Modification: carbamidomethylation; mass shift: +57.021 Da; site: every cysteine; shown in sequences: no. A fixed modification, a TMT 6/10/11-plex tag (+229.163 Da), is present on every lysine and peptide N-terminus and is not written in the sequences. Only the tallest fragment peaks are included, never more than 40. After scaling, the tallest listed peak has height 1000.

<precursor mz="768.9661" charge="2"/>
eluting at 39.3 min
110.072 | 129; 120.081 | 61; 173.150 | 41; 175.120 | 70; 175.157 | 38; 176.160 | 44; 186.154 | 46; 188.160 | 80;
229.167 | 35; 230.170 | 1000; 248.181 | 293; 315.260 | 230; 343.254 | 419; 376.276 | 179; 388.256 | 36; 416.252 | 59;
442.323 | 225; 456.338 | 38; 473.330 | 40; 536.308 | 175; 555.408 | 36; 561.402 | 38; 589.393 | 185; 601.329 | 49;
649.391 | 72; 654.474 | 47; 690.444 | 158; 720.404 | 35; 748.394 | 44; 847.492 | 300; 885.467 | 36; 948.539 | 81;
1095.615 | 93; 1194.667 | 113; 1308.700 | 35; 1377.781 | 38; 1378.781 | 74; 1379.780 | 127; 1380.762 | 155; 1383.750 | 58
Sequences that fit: {"IVFTPTICK": "very strong, 99%"}
Elemental formula: C66[13C]8H123N13[15N]2O17S
Source protein: Latent-transforming growth factor beta-binding protein 2 (LTBP2, Q14767)
Residues the ladder does not order: P5-T6
Fragment assignments: [(230.170, "intact tag"), (343.254, "b1"), (847.492, "y5"), (315.260, "a1"), (442.323, "b2"), (589.393, "b3"), (376.276, "y1"), (536.308, "y2"), (690.444, "b4"), (1194.667, "y8"), (1095.615, "y7"), (948.539, "y6"), (649.391, "y3"), (120.081, "Imm-F"), (561.402, "a3")]

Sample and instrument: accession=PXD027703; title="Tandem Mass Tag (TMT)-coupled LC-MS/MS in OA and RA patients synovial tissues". The sample analysed here came from Homo sapiens. Recorded for this sample: run type: fraction series; material: synovial tissue; mixed groups: rheumatoid arthritis pools and osteoarthritis pools; extract: high pH reversed-phase peptide fraction. Proteolysis: trypsin. Fragment spectra were generated by HCD and measured on Q Exactive.